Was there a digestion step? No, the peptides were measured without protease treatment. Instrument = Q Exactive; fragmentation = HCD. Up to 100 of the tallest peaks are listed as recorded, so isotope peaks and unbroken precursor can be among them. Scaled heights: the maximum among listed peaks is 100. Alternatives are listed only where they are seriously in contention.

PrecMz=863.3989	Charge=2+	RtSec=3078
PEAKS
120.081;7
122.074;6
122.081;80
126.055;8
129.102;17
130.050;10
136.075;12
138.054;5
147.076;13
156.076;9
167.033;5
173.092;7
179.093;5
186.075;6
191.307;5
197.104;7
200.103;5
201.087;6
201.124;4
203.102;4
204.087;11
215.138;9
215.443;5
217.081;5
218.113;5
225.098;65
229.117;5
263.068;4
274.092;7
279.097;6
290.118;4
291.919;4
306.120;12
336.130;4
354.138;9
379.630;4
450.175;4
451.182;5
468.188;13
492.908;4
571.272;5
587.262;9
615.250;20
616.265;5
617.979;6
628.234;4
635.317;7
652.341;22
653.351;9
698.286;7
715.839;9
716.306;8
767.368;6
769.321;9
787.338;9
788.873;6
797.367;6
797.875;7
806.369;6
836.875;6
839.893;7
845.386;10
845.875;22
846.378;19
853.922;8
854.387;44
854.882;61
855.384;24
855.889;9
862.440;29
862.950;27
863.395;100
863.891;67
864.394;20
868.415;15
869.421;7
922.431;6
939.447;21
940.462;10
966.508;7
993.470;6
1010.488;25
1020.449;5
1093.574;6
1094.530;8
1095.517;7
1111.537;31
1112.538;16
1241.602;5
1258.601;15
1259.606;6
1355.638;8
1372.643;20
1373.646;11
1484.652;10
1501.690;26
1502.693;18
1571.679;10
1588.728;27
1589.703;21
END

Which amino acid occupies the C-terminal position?
Asparagine, i.e. N.

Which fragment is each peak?
y5	652.34
y6	767.37
y7	868.42
y8	939.45
y9	1010.49
y10	1111.54
y11	1258.60
y12	1372.64
y13	1501.69
y14	1588.73
b2	225.10
b3	354.14
b4	468.19
b5	615.25
b6	716.31
b7	787.34
b13²⁺	715.84
b14²⁺	797.37
y2-NH3	279.10
y5-NH3	635.32
y8-NH3	922.43
y9-NH3	993.47
y12-NH3	1355.64
y13-NH3	1484.65
y14-NH3	1571.68
b3-H2O	336.13
b4-H2O	450.18
b6-H2O	698.29
b7-H2O	769.32
a2	197.10
parent-H2O²⁺	854.39
parent-NH3²⁺	854.88
parent²⁺	863.40
internal-TA	173.09
internal-LS	201.12
internal-SE	217.08
internal-DL	229.12
imm. F	120.08
imm. Y	136.08
y5+i	653.35
b14²⁺+i	797.88
parent-NH3²⁺+i	855.38
parent-NH3²⁺+2i	855.89
parent²⁺+i	863.89
parent²⁺+2i	864.39
y7+i	869.42
y10+i	1112.54
y11+i	1259.61
y12+i	1373.65
y13+i	1502.69

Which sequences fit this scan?
HSENFTAATDLSRYN
Posterior probability: 0.99